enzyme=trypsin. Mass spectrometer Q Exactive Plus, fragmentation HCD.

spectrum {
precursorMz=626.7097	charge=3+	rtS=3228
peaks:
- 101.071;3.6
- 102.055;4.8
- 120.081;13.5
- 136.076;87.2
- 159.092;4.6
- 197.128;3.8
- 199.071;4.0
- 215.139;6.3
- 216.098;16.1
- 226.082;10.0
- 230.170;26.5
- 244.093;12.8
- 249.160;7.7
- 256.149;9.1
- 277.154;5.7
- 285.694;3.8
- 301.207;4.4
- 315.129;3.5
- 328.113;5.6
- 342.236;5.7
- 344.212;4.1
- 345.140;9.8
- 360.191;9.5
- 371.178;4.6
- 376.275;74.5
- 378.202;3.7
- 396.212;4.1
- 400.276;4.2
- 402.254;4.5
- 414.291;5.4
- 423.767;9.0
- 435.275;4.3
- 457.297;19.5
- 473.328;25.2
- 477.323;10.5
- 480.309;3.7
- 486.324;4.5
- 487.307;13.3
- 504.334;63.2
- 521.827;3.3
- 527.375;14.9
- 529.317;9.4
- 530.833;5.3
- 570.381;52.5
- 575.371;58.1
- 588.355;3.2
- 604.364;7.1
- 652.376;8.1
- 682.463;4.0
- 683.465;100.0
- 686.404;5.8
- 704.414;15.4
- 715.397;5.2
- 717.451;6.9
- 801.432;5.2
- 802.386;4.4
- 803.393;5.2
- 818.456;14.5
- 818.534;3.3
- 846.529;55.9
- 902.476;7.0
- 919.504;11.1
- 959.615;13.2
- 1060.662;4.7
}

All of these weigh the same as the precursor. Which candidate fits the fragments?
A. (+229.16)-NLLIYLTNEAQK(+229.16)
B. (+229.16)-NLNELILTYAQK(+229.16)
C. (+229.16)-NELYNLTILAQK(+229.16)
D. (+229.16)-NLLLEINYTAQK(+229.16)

Answer: A

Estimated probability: 0.99
Fragment ions: 101.071: Imm-Q, 102.055: Imm-E, 136.076: Imm-Y, 197.128: internal LT-18, 215.139: internal LT, 216.098: internal TN, 226.082: internal NE-18, 230.170: whole tag, 244.093: internal NE, 249.160: internal IY-28, 277.154: internal IY, 315.129: internal NEA, 344.212: b1, 345.140: internal TNE, 360.191: internal YLT-18, 376.275: y1, 378.202: internal YLT, 457.297: b2, 486.324: y2-18, 487.307: y2-17, 504.334: y2, 570.381: b3, 575.371: y3, 683.465: b4, 686.404: y4-18, 704.414: y4, 801.432: y5-17, 818.456: y5, 818.534: a5, 846.529: b5, 902.476: y6-17, 919.504: y6, 959.615: b6, 1060.662: b7